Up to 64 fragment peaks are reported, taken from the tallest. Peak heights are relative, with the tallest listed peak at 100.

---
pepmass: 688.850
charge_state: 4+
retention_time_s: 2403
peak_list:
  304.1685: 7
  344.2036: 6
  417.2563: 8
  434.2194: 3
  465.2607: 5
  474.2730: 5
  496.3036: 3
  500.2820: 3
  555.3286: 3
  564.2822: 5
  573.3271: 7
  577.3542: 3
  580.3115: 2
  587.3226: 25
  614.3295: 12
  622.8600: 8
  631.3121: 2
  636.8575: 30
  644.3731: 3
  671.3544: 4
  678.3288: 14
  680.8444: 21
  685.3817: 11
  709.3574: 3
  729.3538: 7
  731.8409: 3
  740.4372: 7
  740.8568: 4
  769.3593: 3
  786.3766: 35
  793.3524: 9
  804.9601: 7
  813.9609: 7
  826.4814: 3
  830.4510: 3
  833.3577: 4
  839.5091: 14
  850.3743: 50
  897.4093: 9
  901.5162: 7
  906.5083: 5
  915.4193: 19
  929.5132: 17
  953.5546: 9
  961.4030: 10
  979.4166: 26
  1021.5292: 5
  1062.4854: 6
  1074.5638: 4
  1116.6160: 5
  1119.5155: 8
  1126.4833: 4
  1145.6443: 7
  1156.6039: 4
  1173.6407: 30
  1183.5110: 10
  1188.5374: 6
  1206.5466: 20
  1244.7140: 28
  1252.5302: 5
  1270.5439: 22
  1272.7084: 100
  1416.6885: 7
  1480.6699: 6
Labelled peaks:
y2	304.1685
y4	564.2822
y5	678.3288
y6	793.3524
y7	850.3743
y8	979.4166
y9	1126.4833
y10	1183.5110
y11	1270.5439
y13	1480.6699
b8	929.5132
b8^2	465.2607
b10	1173.6407
b10^2	587.3226
b11	1272.7084
b11^2	636.8575
b12^2	685.3817
b15^2	813.9609
y4-CH4SO	500.2820
y5-CH4SO	614.3295
y6-CH4SO	729.3538
y7-CH4SO	786.3766
y7-NH3	833.3577
y8-CH4SO	915.4193
y8-H2O	961.4030
y9-CH4SO	1062.4854
y10-CH4SO	1119.5155
y11-CH4SO	1206.5466
y11-H2O	1252.5302
y13-CH4SO	1416.6885
y13-H2O^2	731.8409
b10-NH3	1156.6039
a8	901.5162
a10	1145.6443
a11	1244.7140
internal PISGFE	631.3121
internal PDK(me3)IPF	740.4372
Possible identities: {"VGYNPDK(me3)IPFVPISGFEGDNM(ox)IER": 0.80, "anything else": 0.20}
Precursor neutral mass: 2751.371 Da

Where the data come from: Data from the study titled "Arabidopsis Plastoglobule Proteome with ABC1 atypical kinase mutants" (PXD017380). This one is from Arabidopsis thaliana. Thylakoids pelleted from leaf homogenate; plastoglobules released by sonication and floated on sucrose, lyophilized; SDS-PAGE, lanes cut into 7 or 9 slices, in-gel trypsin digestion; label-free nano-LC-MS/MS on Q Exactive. Conditions of this sample: strain: Col-0; time: 2.5 weeks growth; medium: soil, 16 hour photoperiod. Protease for the digest: trypsin. For these measurements the instrument was Q Exactive.